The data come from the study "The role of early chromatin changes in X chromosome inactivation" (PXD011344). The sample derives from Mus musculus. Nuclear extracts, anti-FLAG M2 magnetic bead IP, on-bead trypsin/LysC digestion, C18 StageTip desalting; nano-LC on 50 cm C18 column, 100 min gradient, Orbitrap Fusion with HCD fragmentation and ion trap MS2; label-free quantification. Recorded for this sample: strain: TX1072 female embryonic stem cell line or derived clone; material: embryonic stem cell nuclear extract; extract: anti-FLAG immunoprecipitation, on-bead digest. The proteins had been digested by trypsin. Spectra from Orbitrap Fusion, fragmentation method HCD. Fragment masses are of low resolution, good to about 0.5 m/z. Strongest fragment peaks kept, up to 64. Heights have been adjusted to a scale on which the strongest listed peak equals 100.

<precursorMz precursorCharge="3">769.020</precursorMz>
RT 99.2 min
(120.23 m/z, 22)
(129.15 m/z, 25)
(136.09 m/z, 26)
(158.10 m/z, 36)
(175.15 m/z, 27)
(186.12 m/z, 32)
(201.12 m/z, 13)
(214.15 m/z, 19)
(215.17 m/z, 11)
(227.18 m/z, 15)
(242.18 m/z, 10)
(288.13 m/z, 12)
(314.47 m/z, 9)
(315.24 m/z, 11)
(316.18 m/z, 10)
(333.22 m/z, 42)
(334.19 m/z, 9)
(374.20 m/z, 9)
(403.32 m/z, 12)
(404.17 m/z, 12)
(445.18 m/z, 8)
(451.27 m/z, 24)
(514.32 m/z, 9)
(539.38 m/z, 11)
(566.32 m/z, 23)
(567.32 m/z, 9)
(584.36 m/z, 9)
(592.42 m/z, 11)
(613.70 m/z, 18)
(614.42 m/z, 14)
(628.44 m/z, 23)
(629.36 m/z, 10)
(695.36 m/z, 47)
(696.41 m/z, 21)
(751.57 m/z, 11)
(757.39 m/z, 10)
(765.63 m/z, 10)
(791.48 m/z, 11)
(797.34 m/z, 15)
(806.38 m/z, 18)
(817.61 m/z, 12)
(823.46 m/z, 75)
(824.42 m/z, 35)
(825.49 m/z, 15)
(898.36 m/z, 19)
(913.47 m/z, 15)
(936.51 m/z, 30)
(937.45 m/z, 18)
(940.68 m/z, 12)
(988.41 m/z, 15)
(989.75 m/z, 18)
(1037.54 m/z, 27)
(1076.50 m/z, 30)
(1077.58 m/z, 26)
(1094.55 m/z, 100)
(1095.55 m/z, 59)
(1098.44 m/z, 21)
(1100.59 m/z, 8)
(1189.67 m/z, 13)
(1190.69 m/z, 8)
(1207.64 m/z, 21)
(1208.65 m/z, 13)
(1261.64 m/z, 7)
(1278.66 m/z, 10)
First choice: NAFACFDEEAIGTIQEDYLR, 99%
PTMs: none
Formula: C101H149N25O35S
Bonds covered: 15 of 19
Precursor neutral mass: 2304.038 Da
Order taken from the database: N1-A2, C5-E8
Assignments:
  1094.55 y9
  823.46 y6
  1095.55 y9 isotope
  695.36 y5
  333.22 b3
  158.10 a2
  824.42 y6 isotope
  186.12 b2
  936.51 y7
  1037.54 y8
  175.15 y1
  136.09 Imm-Y
  451.27 y3
  566.32 y4
  120.23 Imm-F
  1207.64 y10
  1098.44 b10
  696.41 y5 isotope
  898.36 b8
  937.45 y7 isotope
  1208.65 y10 isotope
  1189.67 y10-18
  288.13 y2
  404.17 b4
  315.24 b3-18
  1278.66 y11
  567.32 y4 isotope
  1190.69 y10-18 isotope
  1261.64 y11-17